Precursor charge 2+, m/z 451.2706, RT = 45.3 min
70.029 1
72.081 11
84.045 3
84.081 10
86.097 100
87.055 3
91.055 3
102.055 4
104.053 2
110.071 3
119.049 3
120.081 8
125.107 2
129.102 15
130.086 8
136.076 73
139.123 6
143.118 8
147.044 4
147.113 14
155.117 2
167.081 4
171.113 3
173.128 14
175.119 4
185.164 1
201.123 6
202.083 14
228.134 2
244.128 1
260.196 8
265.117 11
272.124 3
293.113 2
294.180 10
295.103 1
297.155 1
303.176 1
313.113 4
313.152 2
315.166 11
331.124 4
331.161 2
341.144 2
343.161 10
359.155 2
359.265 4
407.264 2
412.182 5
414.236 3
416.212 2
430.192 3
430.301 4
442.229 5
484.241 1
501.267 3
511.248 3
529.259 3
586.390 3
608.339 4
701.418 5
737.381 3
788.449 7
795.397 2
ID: LSN(+0.98)GVAVIK [fairly confident, 90%]
Modifications: deamidation on N3
Monoisotopic mass: 900.5280 Da
Precursor error: -1.5 ppm
Intensity explained: 48%
Fragment ions:
imm. V: 72.081
imm. K-NH3: 84.081
imm. L/I: 86.097
y1-H2O: 129.102
y1-NH3: 130.086
y1: 147.113
a2: 173.128
b2: 201.123
internal GVA: 228.134
y2: 260.196
internal N(+0.98)GV: 272.124
internal N(+0.98)GVA: 343.161
internal SN(+0.98)GV: 359.155
y3: 359.265
y4: 430.301
y6: 586.390
y7: 701.418
y8: 788.449

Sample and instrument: The sample analysed here came from Schistosoma mansoni. Recorded for this sample: material: male posterior third (back end); time: adult, 45 days after mouse infection; sex: male. The digestion used trypsin.